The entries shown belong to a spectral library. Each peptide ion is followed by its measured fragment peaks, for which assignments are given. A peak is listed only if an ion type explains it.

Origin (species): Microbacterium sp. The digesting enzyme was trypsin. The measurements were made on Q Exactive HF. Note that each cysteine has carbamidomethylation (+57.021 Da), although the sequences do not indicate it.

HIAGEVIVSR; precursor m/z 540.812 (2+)
```
- 86.097/14 "immonium L/I"
- 110.072/61 "immonium H"
- 175.119/10 "y1"
- 223.155/92 "a2"
- 251.150/44 "b2"
- 304.177/10 "b3-H2O"
- 474.306/3 "y4"
- 573.378/4 "y5"
- 759.439/12 "y7"
- 830.473/100 "y8"
- 943.562/26 "y9"
```
Probability: 0.99

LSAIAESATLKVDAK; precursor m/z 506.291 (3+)
```
- 129.102/34 "y1-H2O"
- 147.113/26 "y1"
- 157.134/84 "internal-AI-CO"
- 173.128/41 "a2"
- 183.113/40 "b2-H2O"
- 185.129/42 "internal-AI"
- 201.088/30 "internal-AE"
- 201.123/84 "b2"
- 218.150/100 "y2"
- 254.150/39 "b3-H2O"
- 272.162/27 "b3"
- 932.536/40 "y9"
- 1132.619/79 "y11"
```
Probability: 0.99